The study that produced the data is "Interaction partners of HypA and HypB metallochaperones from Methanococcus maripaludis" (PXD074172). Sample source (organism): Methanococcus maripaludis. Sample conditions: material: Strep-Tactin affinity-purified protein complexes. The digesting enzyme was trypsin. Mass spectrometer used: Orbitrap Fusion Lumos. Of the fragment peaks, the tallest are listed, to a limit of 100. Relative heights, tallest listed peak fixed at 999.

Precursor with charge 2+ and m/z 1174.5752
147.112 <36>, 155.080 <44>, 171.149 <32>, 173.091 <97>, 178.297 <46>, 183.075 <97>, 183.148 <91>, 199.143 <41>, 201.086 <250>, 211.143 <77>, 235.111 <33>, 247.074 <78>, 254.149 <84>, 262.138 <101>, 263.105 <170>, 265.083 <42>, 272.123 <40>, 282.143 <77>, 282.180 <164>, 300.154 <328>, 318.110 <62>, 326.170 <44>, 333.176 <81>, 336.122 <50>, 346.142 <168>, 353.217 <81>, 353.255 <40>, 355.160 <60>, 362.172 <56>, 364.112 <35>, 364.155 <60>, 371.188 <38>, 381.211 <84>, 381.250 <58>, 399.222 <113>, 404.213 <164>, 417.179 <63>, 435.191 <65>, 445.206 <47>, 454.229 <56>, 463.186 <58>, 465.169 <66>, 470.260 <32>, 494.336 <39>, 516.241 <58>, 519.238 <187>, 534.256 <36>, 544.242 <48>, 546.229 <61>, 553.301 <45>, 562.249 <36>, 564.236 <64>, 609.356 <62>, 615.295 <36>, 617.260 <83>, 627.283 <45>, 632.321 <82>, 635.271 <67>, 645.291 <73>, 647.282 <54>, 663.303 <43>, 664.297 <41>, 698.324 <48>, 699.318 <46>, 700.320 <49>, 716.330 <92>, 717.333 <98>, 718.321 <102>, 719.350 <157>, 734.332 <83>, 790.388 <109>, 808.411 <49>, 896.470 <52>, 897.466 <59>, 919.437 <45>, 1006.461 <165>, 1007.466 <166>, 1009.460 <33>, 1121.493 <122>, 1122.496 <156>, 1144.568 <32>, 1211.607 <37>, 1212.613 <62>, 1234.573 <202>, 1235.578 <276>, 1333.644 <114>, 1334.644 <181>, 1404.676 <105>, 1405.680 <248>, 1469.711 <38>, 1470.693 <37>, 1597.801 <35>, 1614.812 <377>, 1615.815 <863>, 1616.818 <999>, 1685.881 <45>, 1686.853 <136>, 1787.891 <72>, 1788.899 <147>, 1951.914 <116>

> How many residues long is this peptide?
23 residues.

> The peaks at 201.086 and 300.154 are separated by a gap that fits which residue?
Delta = 99.068; match: valine (V) (residue mass 99.068).

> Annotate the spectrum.
y1+: 147.112
y2+: 262.138
y3+: 333.176
y4+: 404.213
y5+: 519.238
y6+: 632.321
y7+: 719.350
y8+: 790.388
y9+: 919.437
y10+: 1006.461
y11+: 1121.493
y12+: 1234.573
y13+: 1333.644
y14+: 1404.676
y16+: 1614.812
b2+: 201.086
b3+: 300.154
b4+: 399.222
b5+: 562.249
b6+: 663.303
b7+: 734.332
y6-NH3+: 615.295
y16-NH3+: 1597.801
b2-H2O+: 183.075
b3-H2O+: 282.143
b4-H2O+: 381.211
b5-H2O+: 544.242
b6-H2O+: 645.291
b7-H2O+: 716.330
a2+: 173.091
a5+: 534.256
internal-API: 282.180
internal-M[+31.9898]TA-H2O: 318.110
internal-M[+31.9898]TA: 336.122
internal-APIA: 353.217
internal-VVM[+31.9898]: 362.172
internal-LDAA: 371.188
internal-PIAV: 381.250
internal-VM[+31.9898]TA: 435.191
internal-PIAVLD: 609.356
y10+ isotope: 1007.466
y11+ isotope: 1122.496
y12+ isotope: 1235.578
y13+ isotope: 1334.644

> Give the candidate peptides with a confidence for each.
EAVVM[+31.9898]TAPIAVLDSEASLDAADK
Posterior probability: 90%
Lower-ranked matches: nothing close

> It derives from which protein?
S-layer protein (TIGR01564 family) (HNP95_001209, A0A7J9PWD1), residues 479 to 501 (other genes whose proteins hold it: 10).

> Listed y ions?
y1, y2, y3, y4, y5, y6, y7, y8, y9, y10, y11, y12, y13, y14 and y16.

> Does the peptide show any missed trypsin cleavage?
Zero missed sites.

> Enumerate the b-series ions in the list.
b2, b3, b4, b5, b6 and b7.